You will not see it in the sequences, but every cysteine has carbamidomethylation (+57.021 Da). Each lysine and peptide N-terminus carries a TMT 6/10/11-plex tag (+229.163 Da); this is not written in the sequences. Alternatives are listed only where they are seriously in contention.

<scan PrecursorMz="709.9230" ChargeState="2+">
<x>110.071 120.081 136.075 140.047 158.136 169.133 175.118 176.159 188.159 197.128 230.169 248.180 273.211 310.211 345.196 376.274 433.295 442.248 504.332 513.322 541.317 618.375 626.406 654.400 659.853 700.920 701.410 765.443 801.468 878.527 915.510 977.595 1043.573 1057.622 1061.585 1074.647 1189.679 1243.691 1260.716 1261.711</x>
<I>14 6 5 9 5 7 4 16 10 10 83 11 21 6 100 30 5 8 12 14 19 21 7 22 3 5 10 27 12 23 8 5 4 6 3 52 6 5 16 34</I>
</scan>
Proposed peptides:
1) DPVLFNQK (99%)
PTMs: only the fixed ones
Elemental formula: C60[13C]8H109N13[15N]2O17
Monoisotopic mass: 1417.8335 Da
Mass error: -1.4 ppm
Intensity explained: 75%
Bonds covered: 7 of 7
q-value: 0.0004
From protein: Radial spoke head protein 9 homolog (NEMVEDRAFT_v1g149996, A7T8C0)
Position in protein: 161-168
Taxon: Nematostella vectensis
Assigned peaks: 120.081 (imm. F) | 169.133 (PV-28 internal) | 197.128 (PV internal) | 230.169 (cleaved tag) | 310.211 (PVL internal) | 345.196 (b1) | 376.274 (y1) | 442.248 (b2) | 504.332 (y2) | 513.322 (a3) | 541.317 (b3) | 618.375 (y3) | 626.406 (a4) | 654.400 (b4) | 700.920 (prec-18^2) | 701.410 (prec-17^2) | 765.443 (y4) | 801.468 (b5) | 878.527 (y5) | 915.510 (b6) | 977.595 (y6) | 1043.573 (b7) | 1057.622 (y7-17) | 1074.647 (y7)

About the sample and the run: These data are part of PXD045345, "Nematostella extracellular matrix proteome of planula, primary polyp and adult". The analysed material came from Nematostella vectensis. Experimental condition: material: decellularized mesoglea (extracellular matrix). The peptides come from proteins digested with trypsin. The instrument was Q Exactive.